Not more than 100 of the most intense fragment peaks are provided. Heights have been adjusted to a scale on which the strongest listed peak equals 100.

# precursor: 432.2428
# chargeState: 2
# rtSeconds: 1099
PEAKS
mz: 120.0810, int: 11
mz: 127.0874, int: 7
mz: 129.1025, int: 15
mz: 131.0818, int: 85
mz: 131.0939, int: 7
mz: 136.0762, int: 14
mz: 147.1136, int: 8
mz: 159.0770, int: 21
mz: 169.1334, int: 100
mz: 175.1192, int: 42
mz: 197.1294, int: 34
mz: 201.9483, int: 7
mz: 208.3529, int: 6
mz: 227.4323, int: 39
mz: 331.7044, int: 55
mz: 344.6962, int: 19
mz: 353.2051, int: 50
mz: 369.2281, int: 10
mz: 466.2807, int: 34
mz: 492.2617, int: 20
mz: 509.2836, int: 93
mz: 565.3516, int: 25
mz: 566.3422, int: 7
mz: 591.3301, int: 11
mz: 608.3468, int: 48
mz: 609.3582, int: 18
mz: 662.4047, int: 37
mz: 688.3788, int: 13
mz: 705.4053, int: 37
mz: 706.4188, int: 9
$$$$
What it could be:
1. SAPVYK[Carbamyl]R [90%]
Modifications: carbamylation on K6 | Calculated mass: 862.4661 Da | Error: +5.7 ppm | Bonds covered: 4 of 6 | Source protein: Exosome complex exonuclease RRP44 (DIS3, Q9Y2L1) | Position in protein: 102-108 | Stretches of unproven order: S1-A2, Y5-K6
Marked peaks: a2 (131.0818), immonium Y (136.0762), b2 (159.0770), internal PV-CO (169.1334), y1 (175.1192), internal PV (197.1294), y5-NH3²⁺ (344.6962), y5²⁺ (353.2051), y3-NH3 (492.2617), y3 (509.2836), y4-NH3 (591.3301), y4 (608.3468), y5-NH3 (688.3788), y5 (705.4053)

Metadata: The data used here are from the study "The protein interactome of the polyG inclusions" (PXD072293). Source organism: Homo sapiens. Experimental condition: strain: HEK293T; material: cells; genotype: nuclear polyG-EGFP overexpression; treatment: transfection with polyG-EGFP plasmid; time: 48 hours post transfection; extract: purified sarcosyl-insoluble inclusion fraction. Cleaved with trypsin. Acquisition details: instrument timsTOF Pro, fragmentation HCD.